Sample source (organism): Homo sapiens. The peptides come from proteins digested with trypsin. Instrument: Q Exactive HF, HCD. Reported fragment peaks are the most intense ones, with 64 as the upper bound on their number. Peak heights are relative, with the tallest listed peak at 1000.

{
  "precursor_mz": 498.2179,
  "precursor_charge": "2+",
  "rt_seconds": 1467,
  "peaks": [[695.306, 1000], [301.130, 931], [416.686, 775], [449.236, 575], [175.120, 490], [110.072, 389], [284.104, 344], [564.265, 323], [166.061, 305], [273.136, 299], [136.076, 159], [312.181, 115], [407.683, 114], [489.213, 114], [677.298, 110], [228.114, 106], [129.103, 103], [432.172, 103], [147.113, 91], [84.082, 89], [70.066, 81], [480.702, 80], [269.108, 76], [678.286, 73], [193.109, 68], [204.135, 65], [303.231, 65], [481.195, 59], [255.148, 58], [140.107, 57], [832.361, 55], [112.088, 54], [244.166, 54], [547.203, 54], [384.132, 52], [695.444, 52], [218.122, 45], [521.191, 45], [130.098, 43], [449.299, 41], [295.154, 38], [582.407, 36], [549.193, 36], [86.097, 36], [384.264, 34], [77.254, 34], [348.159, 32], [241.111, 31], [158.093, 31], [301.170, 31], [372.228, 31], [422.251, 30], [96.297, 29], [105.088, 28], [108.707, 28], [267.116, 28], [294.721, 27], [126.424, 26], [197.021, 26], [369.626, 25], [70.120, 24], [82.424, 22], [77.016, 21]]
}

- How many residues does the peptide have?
  Number of residues: 7.

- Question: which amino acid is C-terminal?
  R, that is, arginine.

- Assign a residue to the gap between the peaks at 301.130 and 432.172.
  A difference of 131.042 is observed; it matches methionine (M), residue mass 131.040.

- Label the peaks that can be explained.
  - 110.072: imm H
- 112.088: imm R-NH3
- 136.076: imm Y
- 158.093: y1-NH3
- 175.120: y1
- 241.111: internal HM-CO
- 269.108: internal HM
- 273.136: a2
- 295.154: y2-NH3
- 301.130: b2
- 312.181: y2
- 348.159: y5^2+
- 384.132: internal HMD
- 407.683: y6-H2O^2+
- 416.686: y6^2+
- 432.172: b3
- 449.236: y3
- 489.213: p-H2O^2+
- 521.191: internal HMDH
- 547.203: b4
- 564.265: y4
- 677.298: y5-H2O
- 678.286: y5-NH3
- 695.306: y5
- 832.361: y6

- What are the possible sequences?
  YHMDHHR
Est. probability: 99%

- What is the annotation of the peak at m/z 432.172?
  m/z 432.172 is assigned as b3, that is, the first 3 residues (YHM), charge 1+.

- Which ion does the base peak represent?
  Assignment for m/z 695.306: y5, i.e. the last 5 residues (MDHHR), charge 1+.

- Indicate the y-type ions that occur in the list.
  y1, y2, y3, y4, y5 and y6.

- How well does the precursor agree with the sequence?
  Error in ppm: +2.1 (calculated m/z 498.2169).